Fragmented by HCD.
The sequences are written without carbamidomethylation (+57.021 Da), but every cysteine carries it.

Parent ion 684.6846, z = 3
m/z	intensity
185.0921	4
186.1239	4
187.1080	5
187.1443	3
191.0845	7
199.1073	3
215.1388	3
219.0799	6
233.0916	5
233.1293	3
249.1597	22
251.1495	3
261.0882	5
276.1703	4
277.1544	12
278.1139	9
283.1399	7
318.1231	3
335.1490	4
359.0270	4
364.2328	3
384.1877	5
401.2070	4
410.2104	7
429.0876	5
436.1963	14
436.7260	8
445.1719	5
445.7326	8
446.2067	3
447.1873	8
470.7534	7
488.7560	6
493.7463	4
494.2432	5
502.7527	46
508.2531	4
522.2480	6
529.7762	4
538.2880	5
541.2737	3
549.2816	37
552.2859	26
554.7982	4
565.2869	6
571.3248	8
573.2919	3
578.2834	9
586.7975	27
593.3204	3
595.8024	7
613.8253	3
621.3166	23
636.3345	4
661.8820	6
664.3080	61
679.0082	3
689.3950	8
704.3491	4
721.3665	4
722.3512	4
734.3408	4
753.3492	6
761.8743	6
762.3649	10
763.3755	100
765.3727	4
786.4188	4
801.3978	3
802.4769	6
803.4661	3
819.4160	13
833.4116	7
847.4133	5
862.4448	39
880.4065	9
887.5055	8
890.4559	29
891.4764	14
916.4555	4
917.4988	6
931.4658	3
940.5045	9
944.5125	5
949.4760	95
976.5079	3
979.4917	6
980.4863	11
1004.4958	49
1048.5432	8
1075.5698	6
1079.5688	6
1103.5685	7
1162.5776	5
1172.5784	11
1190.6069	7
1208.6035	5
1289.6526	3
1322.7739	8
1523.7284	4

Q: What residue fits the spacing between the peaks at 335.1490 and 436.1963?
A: Observed 101.0473, residue mass 101.0477, matched to threonine (T).

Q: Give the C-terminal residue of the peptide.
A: Arginine, i.e. R.

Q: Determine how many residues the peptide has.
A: Number of residues: 18.

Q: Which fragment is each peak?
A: VS internal 187.1080, LT-CO internal 187.1443, a(2) 191.0845, PT internal 199.1073, LT internal 215.1388, b(2) 219.0799, y(2)-NH3 318.1231, y(2) 335.1490, PTAN internal 384.1877, b(7)-H2O^2+ 401.2070, b(7)^2+ 410.2104, y(3) 436.1963, b(8)-H2O^2+ 436.7260, b(8)^2+ 445.7326, b(9)-H2O^2+ 493.7463, b(9)-NH3^2+ 494.2432, b(9)^2+ 502.7527, b(4) 522.2480, y(4) 549.2816, b(10)^2+ 552.2859, b(11)-H2O^2+ 586.7975, a(5) 593.3204, b(11)^2+ 595.8024, b(5) 621.3166, b(12)-H2O^2+ 636.3345, y(5) 664.3080, precursor-NH3^3+ 679.0082, y(6) 763.3755, b(7) 819.4160, y(7) 862.4448, b(8) 890.4559, y(8)-H2O 931.4658, b(9)-CH4SO 940.5045, y(8) 949.4760, a(9) 976.5079, b(9) 1004.4958, y(9) 1048.5432, a(10) 1075.5698, b(10) 1103.5685, y(10) 1162.5776, b(11)-H2O 1172.5784, b(11) 1190.6069

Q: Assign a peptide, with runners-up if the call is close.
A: M(+15.99)AFRVPTANVSVVDLTCR (confidence 99%)

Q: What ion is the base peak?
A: At m/z 763.3755: y(6), corresponding to the last 6 residues (VDLTCR), charge 1+.

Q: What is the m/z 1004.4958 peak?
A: The peak at m/z 1004.4958 comes from b(9), that is, the first 9 residues (MAFRVPTAN), charge 1+.